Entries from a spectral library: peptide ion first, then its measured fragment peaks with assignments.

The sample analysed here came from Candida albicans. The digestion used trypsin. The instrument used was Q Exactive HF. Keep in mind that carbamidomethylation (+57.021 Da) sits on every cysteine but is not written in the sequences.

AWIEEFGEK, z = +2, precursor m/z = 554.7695
(120.08 50) (Imm-F)
(129.10 74) (y(1)-H2O)
(130.06 34)
(130.09 27) (y(1)-NH3)
(132.08 145)
(136.08 18)
(141.07 17)
(143.12 17)
(147.11 61) (y(1))
(155.08 12)
(157.13 11)
(158.08 14)
(159.08 127) (internal GE-CO)
(159.09 85) (Imm-W)
(169.08 15)
(169.13 13)
(170.06 36)
(171.15 17)
(172.12 18)
(173.09 11)
(174.16 22)
(178.05 36)
(183.15 46)
(185.11 12)
(187.07 128) (internal GE)
(187.09 391)
(187.14 220)
(201.09 23)
(210.02 21)
(211.14 17)
(213.10 29)
(215.14 58) (internal IE-CO)
(217.14 57)
(218.10 10)
(225.16 56)
(228.13 15)
(230.13 366) (a(2))
(240.13 11)
(243.13 35) (internal IE)
(245.13 12)
(254.15 10)
(255.15 16)
(258.09 16)
(258.12 600) (b(2))
(258.14 40) (y(2)-H2O)
(272.17 59) (internal WI-CO)
(276.15 36) (y(2))
(298.10 16)
(300.17 11) (internal WI)
(307.24 52)
(316.11 71)
(317.22 12)
(329.18 34)
(333.18 108) (y(3))
(334.14 21) (internal EFG)
(343.23 28)
(353.66 12)
(357.16 27)
(371.21 22) (b(3))
(372.18 25) (internal IEE)
(373.17 20)
(387.15 16)
(390.20 62)
(418.18 11)
(426.21 19) (y(7)(2+))
(431.72 89)
(436.19 15)
(445.17 18)
(463.18 16) (internal EEFG)
(480.24 160) (y(4))
(504.22 13)
(510.74 47) (y(8)-NH3(2+))
(519.25 25) (y(8)(2+))
(520.24 13)
(536.28 52)
(537.26 89)
(591.28 36) (y(5)-H2O)
(592.22 16)
(609.29 154) (y(5))
(650.33 149)
(652.32 11)
(688.31 13)
(705.30 18)
(706.32 10)
(708.35 11)
(720.32 72) (y(6)-H2O)
(723.34 113)
(738.33 476) (y(6))
(765.37 31)
(781.37 39)
(794.38 111)
(815.39 12)
(833.41 15) (y(7)-H2O)
(851.41 999) (y(7))
(862.43 65)
(878.39 17)
(895.41 140)
(905.41 22)
(923.42 50)
(1037.49 20) (y(8))
Reliability: secure, 99%

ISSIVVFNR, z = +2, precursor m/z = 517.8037
(120.08 93) (Imm-F)
(129.10 257)
(136.08 111)
(143.12 20)
(147.11 64)
(155.12 81)
(157.13 39)
(158.09 19) (y(1)-NH3)
(171.15 49) (internal VV-CO)
(173.13 378) (a(2))
(174.16 165)
(175.12 93) (y(1))
(183.11 108) (b(2)-H2O)
(183.15 20)
(185.16 36) (internal IV-CO)
(187.14 56)
(199.14 29) (internal VV)
(200.14 47)
(201.12 320) (b(2))
(213.16 34) (internal IV)
(215.14 37)
(228.13 26)
(229.12 33)
(243.13 22)
(252.13 105)
(270.14 345) (b(3)-H2O)
(272.14 44) (y(2)-NH3)
(272.17 20)
(282.18 58) (internal SIV-H2O)
(288.15 98) (b(3))
(299.06 38)
(300.19 31) (internal SIV)
(317.69 23) (y(5)(2+))
(355.23 48)
(369.21 24)
(373.24 57) (a(4))
(383.23 70) (b(4)-H2O)
(385.72 20)
(387.22 65) (internal SSIV)
(388.73 23)
(391.22 26)
(400.22 19)
(401.24 18) (b(4))
(402.72 19)
(403.23 34)
(403.73 37)
(406.74 27)
(408.74 30) (y(7)-H2O(2+))
(409.23 30) (y(7)-NH3(2+))
(411.73 64)
(412.74 86)
(417.73 22)
(419.20 52) (y(3)-NH3)
(420.73 76)
(425.73 55)
(426.74 85)
(430.24 22)
(432.24 25)
(434.73 93)
(435.74 97)
(436.20 22)
(436.23 293) (y(3))
(439.25 22)
(440.73 29)
(441.24 24)
(442.23 24)
(443.74 62)
(447.27 62)
(448.73 38)
(449.74 66)
(453.24 30)
(457.74 52)
(464.19 36)
(467.24 22)
(472.24 31)
(476.25 31)
(480.74 31)
(481.24 32)
(482.20 44)
(485.25 23)
(499.29 19)
(500.21 41)
(500.25 22)
(535.30 576) (y(4))
(537.31 46)
(550.27 24)
(578.33 40)
(615.38 27)
(617.34 29) (y(5)-NH3)
(634.37 999) (y(5))
(740.37 18)
(747.45 204) (y(6))
(762.36 37)
(806.46 54)
(817.47 21)
(819.38 38)
(834.48 676) (y(7))
(885.49 45)
(903.50 44) (y(8)-H2O)
(921.51 647) (y(8))
Reliability: secure, 99%

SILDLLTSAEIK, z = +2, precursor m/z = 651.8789
(120.08 49)
(128.11 31)
(129.10 55) (y(1)-H2O)
(130.09 28) (y(1)-NH3)
(136.08 93)
(147.11 45) (y(1))
(154.12 61)
(157.13 28)
(163.08 29)
(170.12 47)
(171.15 34)
(172.13 45)
(173.13 999) (a(2))
(174.16 53)
(175.12 27)
(183.11 26) (b(2)-H2O)
(199.18 31) (internal IL-CO)
(201.12 570) (b(2))
(213.09 27)
(227.18 37) (internal IL)
(229.12 75) (internal LD)
(260.20 97) (y(2))
(269.19 33)
(272.17 37)
(277.22 26)
(288.12 25) (internal SAE)
(292.21 69)
(292.23 38)
(294.24 30)
(298.14 30)
(307.20 36)
(311.27 40)
(312.16 39)
(314.21 62) (b(3))
(316.15 47)
(342.20 126) (internal ILD)
(349.16 44)
(355.07 59)
(366.23 53)
(368.24 171)
(382.22 26)
(389.17 30) (internal TSAE)
(389.24 39) (y(3))
(393.15 87)
(395.17 142)
(409.23 30)
(411.22 126) (b(4)-H2O)
(429.23 130) (b(4))
(443.25 29) (y(4)-NH3)
(451.16 46)
(453.17 43)
(460.28 55) (y(4))
(484.24 39)
(495.24 48)
(499.25 26)
(502.25 38)
(505.22 48)
(513.25 95)
(514.32 26) (a(5))
(523.23 75)
(524.31 46) (b(5)-H2O)
(531.26 43)
(541.24 139)
(542.32 51) (b(5))
(547.31 181) (y(5))
(551.23 38)
(555.20 66)
(559.25 144)
(562.28 35)
(569.24 47)
(577.26 38)
(580.32 25)
(587.25 115)
(590.32 79)
(605.26 66)
(615.33 30)
(623.74 29)
(624.24 35)
(625.36 26)
(632.74 40)
(633.25 61)
(633.46 26)
(648.35 466) (y(6))
(648.41 27)
(670.83 27)
(700.44 61)
(730.36 30)
(753.39 94)
(759.46 25)
(761.44 409) (y(7))
(771.48 131)
(811.42 31)
(843.45 34)
(870.55 45)
(874.52 251) (y(8))
(972.60 30)
(989.55 445) (y(9))
(1102.63 568) (y(10))
(1188.67 26)
(1189.67 26)
Reliability: secure, 99%

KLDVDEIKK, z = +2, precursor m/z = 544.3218
(129.10 551) (y(1)-H2O)
(130.09 69) (y(1)-NH3)
(147.11 147) (y(1))
(156.95 14)
(173.18 11)
(174.16 18)
(175.12 34)
(180.15 11)
(197.17 35)
(213.16 18)
(214.19 20) (a(2))
(216.10 22)
(218.15 22)
(223.83 13)
(225.16 24) (b(2)-NH3)
(226.12 19)
(233.24 28)
(234.24 15)
(242.19 34) (b(2))
(257.20 19) (y(2)-H2O)
(275.21 78) (y(2))
(276.62 15)
(277.09 14)
(326.24 26)
(329.79 14)
(337.16 31)
(357.21 54) (b(3))
(363.14 23)
(365.16 77)
(370.69 26)
(383.17 253)
(388.29 44) (y(3))
(411.16 999)
(429.17 260)
(432.69 17)
(447.18 16)
(456.28 20) (b(4))
(459.17 65) (internal DVDE)
(463.18 18)
(473.29 16)
(476.27 21)
(477.28 22)
(480.27 38) (y(8)(2+))
(485.28 28)
(486.28 69)
(494.78 36)
(495.28 82)
(503.28 24)
(503.79 62)
(504.29 81)
(517.33 45) (y(4))
(525.29 26)
(527.26 41)
(527.30 20)
(535.32 67) (parent-H2O(2+))
(535.77 27)
(535.81 155) (parent-NH3(2+))
(557.32 18)
(569.36 19)
(571.31 48) (b(5))
(572.26 59)
(573.25 19)
(599.34 20)
(605.74 18)
(632.36 41) (y(5))
(685.34 35)
(700.35 76) (b(6))
(731.43 65) (y(6))
(785.44 19) (a(7))
(813.43 127) (b(7))
(815.42 20)
(828.44 19) (y(7)-H2O)
(846.45 279) (y(7))
(941.53 58) (b(8))
(959.54 306) (y(8))
(981.02 21)
Reliability: secure, 99%